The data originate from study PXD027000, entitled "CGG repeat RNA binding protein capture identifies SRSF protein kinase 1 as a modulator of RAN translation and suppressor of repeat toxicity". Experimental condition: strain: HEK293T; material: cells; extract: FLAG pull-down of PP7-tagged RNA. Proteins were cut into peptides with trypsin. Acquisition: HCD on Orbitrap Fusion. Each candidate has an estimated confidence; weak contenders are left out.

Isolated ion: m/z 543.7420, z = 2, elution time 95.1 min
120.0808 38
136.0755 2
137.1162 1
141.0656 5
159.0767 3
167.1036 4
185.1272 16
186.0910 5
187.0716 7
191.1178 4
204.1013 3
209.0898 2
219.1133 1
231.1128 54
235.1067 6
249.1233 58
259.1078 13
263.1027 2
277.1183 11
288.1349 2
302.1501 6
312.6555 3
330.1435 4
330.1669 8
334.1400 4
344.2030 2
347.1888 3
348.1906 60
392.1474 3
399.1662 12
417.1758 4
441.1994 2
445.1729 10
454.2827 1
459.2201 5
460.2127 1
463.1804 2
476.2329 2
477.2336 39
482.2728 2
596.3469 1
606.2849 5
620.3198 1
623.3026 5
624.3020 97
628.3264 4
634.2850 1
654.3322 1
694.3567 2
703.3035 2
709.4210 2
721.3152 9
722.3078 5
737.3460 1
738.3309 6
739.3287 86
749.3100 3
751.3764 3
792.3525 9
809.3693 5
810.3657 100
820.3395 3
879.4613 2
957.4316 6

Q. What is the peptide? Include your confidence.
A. {"EFADFEYR(+10.01)": "near certain"}

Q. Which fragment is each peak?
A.
imm(F)	120.0808
imm(Y)	136.0755
int(AD-CO)	159.0767
y_1	185.1272
int(AD)	187.0716
int(FA-CO)	191.1178
int(FA)	219.1133
int(DF-CO)	235.1067
a_2	249.1233
b_2-H2O	259.1078
int(DF)	263.1027
b_2	277.1183
y_4^2	312.6555
b_3-H2O	330.1435
int(FAD)	334.1400
y_2	348.1906
int(DFE)	392.1474
b_4-H2O	445.1729
y_3-H2O	459.2201
b_4	463.1804
y_3	477.2336
y_4-H2O	606.2849
y_4	624.3020
y_5-H2O	721.3152
y_5-NH3	722.3078
y_5	739.3287
y_6-H2O	792.3525
y_6	810.3657
y_7	957.4316

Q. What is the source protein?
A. Protein LSM14 homolog A (LSM14A, Q8ND56), residues 449 to 456.

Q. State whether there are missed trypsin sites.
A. Zero.

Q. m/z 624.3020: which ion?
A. The peak at m/z 624.3020 belongs to y_4, i.e. the last 4 residues (FEYR), charge 1+.